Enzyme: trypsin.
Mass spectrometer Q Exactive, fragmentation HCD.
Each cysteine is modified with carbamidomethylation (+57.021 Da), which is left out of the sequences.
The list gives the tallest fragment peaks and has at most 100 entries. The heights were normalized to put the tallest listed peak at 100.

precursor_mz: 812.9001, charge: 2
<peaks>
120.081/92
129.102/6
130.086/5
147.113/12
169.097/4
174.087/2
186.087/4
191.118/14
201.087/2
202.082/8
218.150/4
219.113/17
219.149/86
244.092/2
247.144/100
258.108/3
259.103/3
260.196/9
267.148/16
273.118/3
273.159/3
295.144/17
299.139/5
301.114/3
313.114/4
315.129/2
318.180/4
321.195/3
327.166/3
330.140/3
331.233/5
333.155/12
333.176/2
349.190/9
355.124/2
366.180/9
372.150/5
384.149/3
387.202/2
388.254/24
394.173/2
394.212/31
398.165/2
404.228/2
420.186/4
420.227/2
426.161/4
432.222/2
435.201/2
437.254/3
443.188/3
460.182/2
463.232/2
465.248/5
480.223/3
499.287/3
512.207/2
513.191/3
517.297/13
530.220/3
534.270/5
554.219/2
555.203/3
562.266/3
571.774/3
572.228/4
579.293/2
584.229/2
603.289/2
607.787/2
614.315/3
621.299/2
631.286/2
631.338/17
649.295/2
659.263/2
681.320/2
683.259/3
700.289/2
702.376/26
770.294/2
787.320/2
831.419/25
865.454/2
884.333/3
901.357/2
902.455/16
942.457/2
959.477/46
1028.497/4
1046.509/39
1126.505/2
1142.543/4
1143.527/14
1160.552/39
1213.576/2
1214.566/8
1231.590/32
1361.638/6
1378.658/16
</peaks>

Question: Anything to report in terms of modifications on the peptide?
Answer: None.

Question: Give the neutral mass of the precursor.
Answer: 1623.786 Da [(m/z − 1.00728) × 2].

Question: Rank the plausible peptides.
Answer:
- VFFANSGAEANEGAIK	confident, 99%

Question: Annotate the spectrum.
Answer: 120.081 immonium F; 129.102 y(1)-H2O; 130.086 y(1)-NH3; 147.113 y(1); 174.087 int. NS-CO; 186.087 int. AN; 191.118 int. FA-CO; 201.087 int. AE; 202.082 int. NS; 219.113 int. FA; 219.149 a(2); 244.092 int. NE; 247.144 b(2); 258.108 int. GAE; 259.103 int. NSG; 260.196 y(2); 267.148 int. FF-CO; 273.118 int. ANS; 295.144 int. FF; 301.114 int. NEG; 315.129 int. EAN; 330.140 int. ANSG; 331.233 y(3); 333.155 int. FAN; 366.180 int. FFA; 372.150 int. ANEG; 388.254 y(4); 394.212 b(3); 420.186 int. FANS; 437.254 a(4); 465.248 b(4); 480.223 int. FFAN; 499.287 y(5)-H2O; 517.297 y(5); 562.266 b(5)-NH3; 571.774 y(12)-H2O++; 579.293 b(5); 607.787 y(13)-NH3++; 614.315 y(6)-NH3; 631.338 y(6); 649.295 b(6)-NH3; 681.320 y(14)-NH3++; 702.376 y(7); 831.419 y(8); 902.455 y(9); 942.457 y(10)-NH3; 959.477 y(10); 1028.497 y(11)-H2O; 1046.509 y(11); 1142.543 y(12)-H2O; 1143.527 y(12)-NH3; 1160.552 y(12); 1213.576 y(13)-H2O; 1214.566 y(13)-NH3; 1231.590 y(13); 1361.638 y(14)-NH3; 1378.658 y(14)

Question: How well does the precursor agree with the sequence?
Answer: Since the calculated m/z is 812.9019, the error works out to -2.2 ppm.